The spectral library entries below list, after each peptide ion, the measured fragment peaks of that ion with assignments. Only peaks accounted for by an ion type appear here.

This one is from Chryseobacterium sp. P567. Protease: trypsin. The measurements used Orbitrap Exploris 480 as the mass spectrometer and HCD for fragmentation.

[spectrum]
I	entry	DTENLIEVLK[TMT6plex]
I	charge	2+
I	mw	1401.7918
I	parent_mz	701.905
189.087  8% [a2] / 199.071  19% [b2-H2O] / 217.082  10% [b2] / 230.170  42% [intact tag] / 328.114  11% [b3-H2O] /
345.141  4% [int(TEN)] / 346.124  7% [b3] / 376.276  100% [y1] / 442.156  6% [b4-H2O] / 460.168  14% [b4] /
489.360  67% [y2] / 545.258  7% [a5] / 556.224  5% [b5-NH3] / 573.252  17% [b5] / 588.429  22% [y3] /
699.461  6% [y4-H2O] / 717.471  44% [y4] / 830.554  23% [y5]
Confidence in the match: near certain

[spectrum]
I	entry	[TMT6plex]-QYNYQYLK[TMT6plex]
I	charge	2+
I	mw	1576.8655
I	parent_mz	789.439
136.075  11% [Imm-Y] / 230.170  100% [intact tag] / 278.113  4% [int(YN)] / 292.128  3% [int(YQ)] / 330.234  24% [a1] /
358.229  55% [b1] / 376.275  54% [y1] / 489.359  26% [y2] / 493.297  8% [a2] / 521.292  22% [b2] /
569.235  3% [int(YNYQ)] / 607.340  6% [a3] / 635.334  31% [b3] / 652.422  32% [y3] / 762.469  3% [y4-H2O] /
763.455  7% [y4-NH3] / 770.402  12% [a4] / 780.488  19% [y4] / 780.926  35% [precursor-NH3^2+] / 798.396  22% [b4] /
898.461  8% [a5] / 909.428  3% [b5-NH3] / 926.455  39% [b5] / 943.544  16% [y5] / 1040.555  3% [y6-NH3] /
1057.586  17% [y6] / 1061.525  7% [a6] / 1089.517  29% [b6] / 1202.604  17% [b7] / 1220.648  29% [y7]
Confidence in the match: near certain